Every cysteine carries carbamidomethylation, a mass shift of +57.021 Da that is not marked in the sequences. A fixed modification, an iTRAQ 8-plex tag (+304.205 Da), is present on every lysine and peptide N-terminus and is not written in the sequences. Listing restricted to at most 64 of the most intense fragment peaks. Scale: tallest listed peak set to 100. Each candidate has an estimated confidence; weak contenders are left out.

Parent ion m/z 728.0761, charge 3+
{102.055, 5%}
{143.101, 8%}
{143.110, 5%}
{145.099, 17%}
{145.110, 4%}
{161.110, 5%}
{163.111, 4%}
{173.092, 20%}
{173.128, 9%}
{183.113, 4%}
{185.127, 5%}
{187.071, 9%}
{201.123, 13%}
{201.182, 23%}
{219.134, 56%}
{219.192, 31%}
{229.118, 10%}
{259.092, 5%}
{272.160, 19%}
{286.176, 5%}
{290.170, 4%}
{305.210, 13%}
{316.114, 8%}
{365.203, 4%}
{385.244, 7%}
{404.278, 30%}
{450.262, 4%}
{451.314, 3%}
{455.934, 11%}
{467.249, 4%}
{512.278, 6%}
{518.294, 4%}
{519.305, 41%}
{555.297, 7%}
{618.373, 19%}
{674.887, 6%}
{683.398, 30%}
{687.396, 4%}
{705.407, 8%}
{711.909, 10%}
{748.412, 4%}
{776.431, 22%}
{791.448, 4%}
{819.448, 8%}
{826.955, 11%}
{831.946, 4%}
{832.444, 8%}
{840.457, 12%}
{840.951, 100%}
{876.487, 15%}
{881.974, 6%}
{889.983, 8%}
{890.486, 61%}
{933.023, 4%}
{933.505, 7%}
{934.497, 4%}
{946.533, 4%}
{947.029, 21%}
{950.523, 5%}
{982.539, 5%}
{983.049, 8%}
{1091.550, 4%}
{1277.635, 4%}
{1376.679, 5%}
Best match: VDVSNNKGEEVLATV
Certainty: 99%
Chemical formula: C80[13C]14H160N24[15N]2O32; Error: -1.7 ppm; Precursor neutral mass: 2181.206 Da; Peptide ends: one end was not made by the enzyme
Peak labels:
{102.055, 5%} "imm(E)"
{143.101, 8%} "n/a"
{143.110, 5%} "n/a"
{145.099, 17%} "n/a"
{145.110, 4%} "n/a"
{161.110, 5%} "n/a"
{163.111, 4%} "n/a"
{173.092, 20%} "internal-AT"
{173.128, 9%} "n/a"
{183.113, 4%} "n/a"
{185.127, 5%} "internal-LA"
{187.071, 9%} "internal-GE"
{201.123, 13%} "y2-18"
{201.182, 23%} "n/a"
{219.134, 56%} "y2"
{219.192, 31%} "n/a"
{229.118, 10%} "internal-EV"
{259.092, 5%} "internal-EE"
{272.160, 19%} "y3-18"
{286.176, 5%} "internal-LAT"
{290.170, 4%} "y3"
{305.210, 13%} "tag ion"
{316.114, 8%} "internal-GEE"
{365.203, 4%} "n/a"
{385.244, 7%} "y4-18"
{404.278, 30%} "b1"
{450.262, 4%} "n/a"
{451.314, 3%} "n/a"
{455.934, 11%} "n/a"
{467.249, 4%} "n/a"
{512.278, 6%} "n/a"
{518.294, 4%} "n/a"
{519.305, 41%} "b2"
{555.297, 7%} "n/a"
{618.373, 19%} "b3"
{674.887, 6%} "b7-17^2+"
{683.398, 30%} "b7^2+"
{687.396, 4%} "b4-18"
{705.407, 8%} "b4"
{711.909, 10%} "b8^2+"
{748.412, 4%} "internal-KGEE"
{776.431, 22%} "b9^2+"
{791.448, 4%} "a5"
{819.448, 8%} "b5"
{826.955, 11%} "n/a"
{831.946, 4%} "b10-18^2+"
{832.444, 8%} "b10-17^2+"
{840.457, 12%} "n/a"
{840.951, 100%} "b10^2+"
{876.487, 15%} "n/a"
{881.974, 6%} "b11-17^2+"
{889.983, 8%} "n/a"
{890.486, 61%} "b11^2+"
{933.023, 4%} "n/a"
{933.505, 7%} "n/a"
{934.497, 4%} "n/a"
{946.533, 4%} "n/a"
{947.029, 21%} "b12^2+"
{950.523, 5%} "n/a"
{982.539, 5%} "b13^2+"
{983.049, 8%} "b13^2+ 13C"
{1091.550, 4%} "n/a"
{1277.635, 4%} "n/a"
{1376.679, 5%} "n/a"

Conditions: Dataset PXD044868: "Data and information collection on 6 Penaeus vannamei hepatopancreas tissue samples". Sample species: Penaeus vannamei. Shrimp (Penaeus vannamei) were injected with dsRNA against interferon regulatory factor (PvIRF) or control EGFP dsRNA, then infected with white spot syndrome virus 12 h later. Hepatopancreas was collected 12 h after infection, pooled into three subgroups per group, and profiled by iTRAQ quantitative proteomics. Proteolysis: trypsin. Spectra from Q Exactive HF.